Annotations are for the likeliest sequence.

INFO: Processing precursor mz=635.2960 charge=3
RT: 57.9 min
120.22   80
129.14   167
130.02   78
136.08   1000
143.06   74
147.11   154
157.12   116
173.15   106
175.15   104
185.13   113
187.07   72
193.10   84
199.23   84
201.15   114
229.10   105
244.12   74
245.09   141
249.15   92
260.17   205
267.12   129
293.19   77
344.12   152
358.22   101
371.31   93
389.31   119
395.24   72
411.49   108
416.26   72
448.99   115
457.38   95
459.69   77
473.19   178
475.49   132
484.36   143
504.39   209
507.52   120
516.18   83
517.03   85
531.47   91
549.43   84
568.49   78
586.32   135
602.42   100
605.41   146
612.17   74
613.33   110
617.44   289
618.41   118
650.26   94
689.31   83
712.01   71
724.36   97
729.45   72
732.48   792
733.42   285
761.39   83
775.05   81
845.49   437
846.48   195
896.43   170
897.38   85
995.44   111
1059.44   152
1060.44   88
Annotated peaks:
147.11  y(1)
260.17  y(2)
389.31  y(3)
504.39  y(4)
617.44  y(5)
732.48  y(6)
845.49  y(7)
724.36  b(6)
896.43  b(8)
448.99  b(8)++
1059.44  b(9)
129.14  y(1)-H2O
371.31  y(3)-H2O
267.12  a(2)
120.22  immonium F
136.08  immonium Y
618.41  y(5) isotope
733.42  y(6) isotope
846.48  y(7) isotope
897.38  b(8) isotope
1060.44  b(9) isotope
Best hit: M(ox)FDKN(deam)ADGYIDLDELK (prob. 85%)
PTMs: oxidation on M1 and deamidation on N5
Molecular formula: C83H126N18O31S
Theoretical neutral mass: 1902.8557 Da
Explained intensity: 54%
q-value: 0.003
From protein: Troponin C, slow skeletal and cardiac muscles (TNNC1, P63316)
Protein positions: 103-118
Observed mass: 1902.866 Da

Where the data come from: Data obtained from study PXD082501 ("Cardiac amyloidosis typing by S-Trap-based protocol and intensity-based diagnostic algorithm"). This one is from Homo sapiens. Sample details: material: endomyocardial biopsy, amyloid-rich microdissected area; clinical group: cardiac amyloidosis; extract: S-Trap tryptic digest. Cleaved with trypsin. Fragmentation was carried out by HCD, with Orbitrap Fusion as the instrument. Fragment tolerance: 0.5 m/z.